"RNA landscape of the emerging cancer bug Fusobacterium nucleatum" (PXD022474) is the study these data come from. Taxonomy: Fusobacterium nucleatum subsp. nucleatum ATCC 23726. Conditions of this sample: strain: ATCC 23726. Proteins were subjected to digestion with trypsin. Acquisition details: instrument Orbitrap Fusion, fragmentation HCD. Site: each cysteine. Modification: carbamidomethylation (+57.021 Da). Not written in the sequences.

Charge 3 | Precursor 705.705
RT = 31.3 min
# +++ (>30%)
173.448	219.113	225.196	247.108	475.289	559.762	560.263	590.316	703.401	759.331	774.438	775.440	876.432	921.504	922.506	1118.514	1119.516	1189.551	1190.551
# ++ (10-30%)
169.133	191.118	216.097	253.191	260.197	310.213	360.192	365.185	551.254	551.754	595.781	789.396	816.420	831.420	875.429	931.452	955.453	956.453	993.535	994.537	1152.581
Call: (+26)-IIGVEPEGAASAYEAIKENK, 35%; another sequence or form, 65%
Neutral mass: 2114.093 Da
Peak identities: [(225.20, "a2"), (310.21, "b3"), (789.40, "y15++"), (253.19, "b2"), (1152.58, "y10")]